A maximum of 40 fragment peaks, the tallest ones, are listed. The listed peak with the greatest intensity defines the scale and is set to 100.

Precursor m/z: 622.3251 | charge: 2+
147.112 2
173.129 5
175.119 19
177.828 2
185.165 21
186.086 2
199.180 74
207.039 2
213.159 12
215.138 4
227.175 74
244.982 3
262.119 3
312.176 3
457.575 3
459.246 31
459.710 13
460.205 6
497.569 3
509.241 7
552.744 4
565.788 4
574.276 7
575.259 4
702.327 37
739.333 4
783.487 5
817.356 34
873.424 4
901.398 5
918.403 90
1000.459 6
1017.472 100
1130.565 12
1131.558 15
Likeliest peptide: ILVTDQDFHR (very strong, 99%)
Modifications: none | Formula: C55H86N16O17 | Calculated mass: 1242.6357 Da | Error: -0.0 ppm | Matched intensity: 88% | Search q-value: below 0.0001 | Protein match: Regulator of nucleoside diphosphate kinase (rnk, Q6MQZ8) | Position in protein: 11-20 | Precursor neutral mass: 1242.636 Da
Matched peaks:
y1	175.119
y2	312.176
y3	459.246
y4	574.276
y5	702.327
y6	817.356
y7	918.403
y7++	459.710
y8	1017.472
y8++	509.241
y9	1130.565
y9++	565.788
b2	227.175
y8-NH3	1000.459
a2	199.180
int. LV-CO	185.165
int. LV	213.159

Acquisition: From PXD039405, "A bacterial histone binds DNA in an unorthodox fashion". Sample details: organism: Bdellovibrio bacteriovorus; material: cells; extract: whole cell extract; method: Q Exactive, HCD, 120 min gradient. The peptides result from digestion with trypsin. Tandem mass spectra were obtained by HCD.